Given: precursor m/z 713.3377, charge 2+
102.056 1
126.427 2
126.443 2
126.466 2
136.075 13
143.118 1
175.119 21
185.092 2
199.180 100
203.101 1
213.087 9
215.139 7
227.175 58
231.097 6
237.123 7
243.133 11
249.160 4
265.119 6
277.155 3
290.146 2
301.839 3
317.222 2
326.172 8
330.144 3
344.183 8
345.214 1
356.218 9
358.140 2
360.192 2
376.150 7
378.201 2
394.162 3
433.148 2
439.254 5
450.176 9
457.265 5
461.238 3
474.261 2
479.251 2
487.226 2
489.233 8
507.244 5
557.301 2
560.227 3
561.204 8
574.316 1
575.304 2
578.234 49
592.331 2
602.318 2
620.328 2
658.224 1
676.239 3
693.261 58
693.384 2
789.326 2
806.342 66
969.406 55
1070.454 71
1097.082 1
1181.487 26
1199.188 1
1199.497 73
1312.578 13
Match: ILETYLDQC(+57.02)DR
Certainty: secure, 99%
Close rivals: none in contention
Modified residues: carbamidomethylation on C9; Elemental formula: C60H96N16O22S; Calculated monoisotopic mass: 1424.6606 Da; Bonds covered: 10 of 10; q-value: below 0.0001; Source protein: Spo76 protein (SPO76, Q9UVY6); Location: 658-668; Protein's organism: Sordaria macrospora; Precursor neutral mass: 1424.661 Da; Order not shown by the fragments: none
Peaks accounted for: 199.180 a2, 1199.497 y9, 1070.454 y8, 806.342 y6, 227.175 b2, 693.261 y5, 969.406 y7, 578.234 y4, 1181.487 y9-H2O, 175.119 y1, 1312.578 y10, 136.075 imm(Y), 243.133 int. LE, 356.218 b3, 213.087 int. ET-H2O, 450.176 y3, 344.183 int. LET, 326.172 int. LET-H2O, 561.204 y4-NH3, 237.123 int. TY-CO, 215.139 int. LE-CO, 376.150 int. ETY-H2O, 265.119 int. TY, 231.097 int. ET, 457.265 b4, 439.254 b4-H2O, 507.244 int. LETY, 249.160 int. YL-CO, 676.239 y5-NH3, 277.155 int. YL, 560.227 y4-H2O, 394.162 int. ETY, 290.146 y2, 433.148 y3-NH3, 620.328 b5, 592.331 a5, 378.201 int. TYL, 360.192 int. TYL-H2O, 602.318 b5-H2O, 102.056 imm(E), 203.101 int. ET-CO

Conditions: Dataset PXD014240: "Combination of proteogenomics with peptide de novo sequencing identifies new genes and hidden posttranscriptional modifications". The material is from Sordaria macrospora. Recorded for this sample: strain: R19027 (wild type); genotype: wild type; genome: PRJNA391581; material: mycelium; time: 7 days; medium: BMM liquid medium; method: trypsin digestion, pH 8. Proteins were proteolysed with trypsin.